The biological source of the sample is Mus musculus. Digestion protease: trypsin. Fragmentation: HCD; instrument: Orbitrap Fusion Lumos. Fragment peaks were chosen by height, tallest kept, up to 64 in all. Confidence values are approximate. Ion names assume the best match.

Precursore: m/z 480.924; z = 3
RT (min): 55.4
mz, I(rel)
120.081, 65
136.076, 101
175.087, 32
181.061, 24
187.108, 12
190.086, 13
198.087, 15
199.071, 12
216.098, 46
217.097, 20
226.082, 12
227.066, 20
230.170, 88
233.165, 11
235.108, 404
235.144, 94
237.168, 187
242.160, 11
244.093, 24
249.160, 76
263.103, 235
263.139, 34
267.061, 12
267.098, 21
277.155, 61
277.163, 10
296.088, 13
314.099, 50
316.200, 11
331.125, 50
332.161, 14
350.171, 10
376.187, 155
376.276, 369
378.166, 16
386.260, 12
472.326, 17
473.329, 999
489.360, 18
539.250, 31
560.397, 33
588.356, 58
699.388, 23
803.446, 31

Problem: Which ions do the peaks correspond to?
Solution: {"376.276": "y1+ +K(tmt)", "473.329": "y2+ +P", "237.168": "y2++", "588.356": "y3+ +D", "803.446": "y5+ +SQ", "263.103": "b2+ +DF", "376.187": "b3+ +I", "539.250": "b4+ +Y", "699.388": "y4-NH3+", "235.108": "a2+", "187.108": "internal VS", "198.087": "internal SQ-H2O", "216.098": "internal SQ", "235.144": "internal YV-CO", "244.093": "internal QD", "249.160": "internal IY-CO", "263.139": "internal YV", "277.155": "internal IY", "331.125": "internal SQD", "332.161": "internal YVS-H2O", "350.171": "internal YVS", "120.081": "immonium F", "136.076": "immonium Y", "230.170": "intact tag"}

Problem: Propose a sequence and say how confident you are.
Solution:
- DFIYVSQDPK(tmt), 99%

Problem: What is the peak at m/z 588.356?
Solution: The annotation at m/z 588.356 is y3+, which stands for the last 3 residues (DPK), charge 1+.

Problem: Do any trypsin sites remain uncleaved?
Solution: Missed cleavages: none.

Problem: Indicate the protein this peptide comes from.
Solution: Trifunctional enzyme subunit beta, mitochondrial (Hadhb, Q99JY0), residues 340 to 349.